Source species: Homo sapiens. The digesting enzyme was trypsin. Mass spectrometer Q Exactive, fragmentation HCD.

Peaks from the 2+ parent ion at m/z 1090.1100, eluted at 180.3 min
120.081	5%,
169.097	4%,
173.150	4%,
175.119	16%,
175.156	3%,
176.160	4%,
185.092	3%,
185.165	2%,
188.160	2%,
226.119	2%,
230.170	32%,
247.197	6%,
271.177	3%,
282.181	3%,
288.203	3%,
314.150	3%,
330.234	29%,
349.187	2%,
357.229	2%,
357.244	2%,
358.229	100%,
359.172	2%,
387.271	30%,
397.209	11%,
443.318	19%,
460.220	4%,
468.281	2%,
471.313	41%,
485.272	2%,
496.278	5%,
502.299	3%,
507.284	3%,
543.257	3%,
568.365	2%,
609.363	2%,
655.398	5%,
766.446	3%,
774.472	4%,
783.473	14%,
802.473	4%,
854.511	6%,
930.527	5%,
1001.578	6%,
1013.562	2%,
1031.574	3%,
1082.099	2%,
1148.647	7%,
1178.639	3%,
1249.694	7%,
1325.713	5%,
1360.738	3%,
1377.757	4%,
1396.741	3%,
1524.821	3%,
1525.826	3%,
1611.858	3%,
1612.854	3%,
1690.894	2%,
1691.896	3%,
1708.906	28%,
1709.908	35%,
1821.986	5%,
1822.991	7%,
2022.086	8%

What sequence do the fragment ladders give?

The neutral mass of the precursor (m/z 1090.1100, 2+) is 2178.205 Da.

Beginning at water plus a proton (19.018), read the y ions from the C-terminus:
y1 175.119: +156.101 = R
y2 288.203: +113.084 = L/I
y3 387.271: +99.068 = V
y4 502.299: +115.028 = D
y(n) 783.473: +281.174 = an unassigned stretch
y(n) 854.511: +71.038 = A
y(n) 1001.578: +147.067 = F
y(n) 1148.647: +147.069 = F
y(n) 1249.694: +101.047 = T
y(n) 1377.757: +128.063 = Q
y(n) 1524.821: +147.064 = F
y(n) 1611.858: +87.037 = S
y(n) 1708.906: +97.048 = P
y(n) 1821.986: +113.080 = L/I
The last y ion falls 357.23 short of MH+, which corresponds to Q with the terminal +229.16

Series: b; read from: N-terminus; start: a proton (1.007):
b1 358.229: +357.222 = Q with the terminal +229.16
b2 471.313: +113.084 = L/I
b3 568.365: +97.052 = P
b4 655.398: +87.033 = S
b5 802.473: +147.075 = F
b6 930.527: +128.054 = Q
b7 1031.574: +101.047 = T
b8 1178.639: +147.065 = F
b9 1325.713: +147.074 = F
b10 1396.741: +71.028 = A

Result: [+229.1629]-QLPSFQTFFA<281.174>DVLR, incomplete where a mass is shown. Mass does not tell L from I, so L stands for either.

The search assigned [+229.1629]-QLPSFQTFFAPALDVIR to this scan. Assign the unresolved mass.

281.174 = PAL (calculated 281.174)
The peptide's calculated mass is 2178.204 Da.

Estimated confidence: secure, 99%
Identified fragments: 120.081 (F immonium), 169.097 (internal AP), 175.119 (y1), 185.092 (internal PS), 230.170 (whole tag), 271.177 (y2-NH3), 282.181 (internal PAL), 288.203 (y2), 330.234 (a1), 358.229 (b1), 387.271 (y3), 397.209 (internal PALD), 443.318 (a2), 460.220 (internal PSFQ), 471.313 (b2), 485.272 (y4-NH3), 496.278 (internal PALDV), 502.299 (y4), 568.365 (b3), 609.363 (internal PALDVI), 655.398 (b4), 766.446 (y7-NH3), 774.472 (a5), 783.473 (y7), 802.473 (b5), 854.511 (y8), 930.527 (b6), 1001.578 (y9), 1013.562 (b7-H2O), 1031.574 (b7), 1148.647 (y10), 1178.639 (b8), 1249.694 (y11), 1325.713 (b9), 1360.738 (y12-NH3), 1377.757 (y12), 1396.741 (b10), 1524.821 (y13), 1525.826 (y13 isotope), 1611.858 (y14), 1612.854 (y14 isotope), 1690.894 (y15-H2O), 1691.896 (y15-H2O isotope), 1708.906 (y15), 1709.908 (y15 isotope), 1821.986 (y16), 1822.991 (y16 isotope)